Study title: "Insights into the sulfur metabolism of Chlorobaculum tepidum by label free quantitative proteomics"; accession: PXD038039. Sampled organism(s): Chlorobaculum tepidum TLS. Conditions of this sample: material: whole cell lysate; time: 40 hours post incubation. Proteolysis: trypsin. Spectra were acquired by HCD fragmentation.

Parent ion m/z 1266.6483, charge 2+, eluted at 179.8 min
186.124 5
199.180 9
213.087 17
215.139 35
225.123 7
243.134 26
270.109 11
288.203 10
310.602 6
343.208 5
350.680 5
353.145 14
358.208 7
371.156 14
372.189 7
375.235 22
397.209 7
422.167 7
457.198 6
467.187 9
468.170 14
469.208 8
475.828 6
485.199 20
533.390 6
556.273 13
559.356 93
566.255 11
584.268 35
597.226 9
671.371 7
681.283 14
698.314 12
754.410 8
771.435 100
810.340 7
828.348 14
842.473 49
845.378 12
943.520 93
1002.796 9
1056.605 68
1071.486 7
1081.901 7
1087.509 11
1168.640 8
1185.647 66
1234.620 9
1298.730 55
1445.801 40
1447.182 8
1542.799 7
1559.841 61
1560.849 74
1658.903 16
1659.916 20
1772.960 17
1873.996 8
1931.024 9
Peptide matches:
* ELFPDGTNVNFLEITAPDALSIR (0.99)
Calculated monoisotopic mass: 2531.2908 Da
Mass error: -3.4 ppm
Share of listed intensity explained: 80%
Protein match: Diaminopimelate epimerase (dapF, Q8KAX9)
Location: 163-185
Neutral mass: 2531.282 Da
Matched peaks: 288.203 is y2 | 375.235 is y3 | 559.356 is y5 | 771.435 is y7 | 842.473 is y8 | 943.520 is y9 | 1056.605 is y10 | 1185.647 is y11 | 1298.730 is y12 | 1445.801 is y13 | 1559.841 is y14 | 1658.903 is y15 | 1772.960 is y16 | 1873.996 is y17 | 1931.024 is y18 | 243.134 is b2 | 1087.509 is b10 | 358.208 is y3-NH3 | 754.410 is y7-NH3 | 225.123 is b2-H2O | 372.189 is b3-H2O | 584.268 is b5-H2O | 215.139 is a2 | 213.087 is internal PD | 270.109 is internal PDG | 371.156 is internal PDGT | 397.209 is internal PDAL | 485.199 is internal PDGTN | 1560.849 is y14 isotope | 1659.916 is y15 isotope